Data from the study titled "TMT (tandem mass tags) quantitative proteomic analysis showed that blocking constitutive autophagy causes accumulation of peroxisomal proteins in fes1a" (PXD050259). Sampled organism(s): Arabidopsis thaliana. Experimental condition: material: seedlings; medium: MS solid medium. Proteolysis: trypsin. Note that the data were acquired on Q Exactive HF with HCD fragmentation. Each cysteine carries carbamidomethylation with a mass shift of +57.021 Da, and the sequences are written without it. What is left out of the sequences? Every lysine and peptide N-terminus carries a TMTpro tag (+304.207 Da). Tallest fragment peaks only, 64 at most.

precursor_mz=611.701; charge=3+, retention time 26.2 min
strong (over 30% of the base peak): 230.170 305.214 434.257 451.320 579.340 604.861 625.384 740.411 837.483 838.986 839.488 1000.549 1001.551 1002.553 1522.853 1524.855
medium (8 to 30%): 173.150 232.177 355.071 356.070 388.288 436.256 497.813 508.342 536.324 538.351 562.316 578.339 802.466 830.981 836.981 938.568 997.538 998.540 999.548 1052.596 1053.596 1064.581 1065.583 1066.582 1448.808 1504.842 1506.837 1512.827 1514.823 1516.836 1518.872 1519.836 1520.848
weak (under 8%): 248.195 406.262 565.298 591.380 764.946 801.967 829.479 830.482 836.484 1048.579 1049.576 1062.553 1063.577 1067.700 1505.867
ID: EQKVDSSK
Estimated probability: 99%
Could also be: -
Intensity explained: 27%
Bond coverage: 7 of 7
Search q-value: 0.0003
Neutral mass: 1832.081 Da
Peaks accounted for:
tag ion	305.214
a1	406.262
b1	434.257
y1	451.320
b3²⁺	497.813
y2	538.351
b2	562.316
b5²⁺	604.861
y3	625.384
y4	740.411
y5	839.488